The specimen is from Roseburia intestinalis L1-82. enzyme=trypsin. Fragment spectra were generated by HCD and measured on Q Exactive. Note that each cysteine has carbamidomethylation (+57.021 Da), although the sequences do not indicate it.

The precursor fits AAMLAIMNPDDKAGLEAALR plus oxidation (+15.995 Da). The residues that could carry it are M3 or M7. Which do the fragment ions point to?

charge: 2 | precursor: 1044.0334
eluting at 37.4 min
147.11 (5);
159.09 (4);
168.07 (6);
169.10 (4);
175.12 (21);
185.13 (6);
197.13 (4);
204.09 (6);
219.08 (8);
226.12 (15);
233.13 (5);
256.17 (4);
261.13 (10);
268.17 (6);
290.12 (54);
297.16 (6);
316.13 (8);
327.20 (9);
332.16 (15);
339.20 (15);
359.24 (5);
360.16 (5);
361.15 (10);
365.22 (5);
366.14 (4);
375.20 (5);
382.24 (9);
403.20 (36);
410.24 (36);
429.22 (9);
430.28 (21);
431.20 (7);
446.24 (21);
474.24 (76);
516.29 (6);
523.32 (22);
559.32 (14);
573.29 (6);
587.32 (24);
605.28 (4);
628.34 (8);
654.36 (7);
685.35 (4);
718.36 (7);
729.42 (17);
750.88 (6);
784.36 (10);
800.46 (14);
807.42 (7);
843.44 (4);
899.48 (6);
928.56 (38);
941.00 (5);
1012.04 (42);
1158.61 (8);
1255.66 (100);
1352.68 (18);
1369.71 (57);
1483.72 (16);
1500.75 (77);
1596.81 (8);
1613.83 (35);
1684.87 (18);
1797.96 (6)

The observation of b3 at 290.12, b5 at 474.24 and y14 at 1500.75 is consistent with M3 and inconsistent with M7. Site = M3; peptide = AAM[Oxidation]LAIMNPDDKAGLEAALR.

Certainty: secure, 99%
Fragment assignments: 175.12: y1, 359.24: y3, 430.28: y4, 559.32: y5, 729.42: y7, 800.46: y8, 928.56: y9, 1158.61: y11, 1255.66: y12, 628.34: y12^2, 1369.71: y13, 685.35: y13^2, 1500.75: y14, 750.88: y14^2, 1613.83: y15, 807.42: y15^2, 1684.87: y16, 1797.96: y17, 899.48: y17^2, 290.12: b3, 403.20: b4, 474.24: b5, 587.32: b6, 718.36: b7, 1352.68: y13-NH3, 1483.72: y14-NH3, 1596.81: y15-NH3, 226.12: b3-CH4SO, 339.20: b4-CH4SO, 410.24: b5-CH4SO, 523.32: b6-CH4SO, 654.36: b7-CH4SO, 375.20: a4, 446.24: a5, 1012.04: precursor-CH4SO^2, 185.13: internal LA, 219.08: internal AM[Oxidation], 233.13: internal M[Oxidation]L-CO, 256.17: internal AAL, 261.13: internal M[Oxidation]L, 332.16: internal AM[Oxidation]L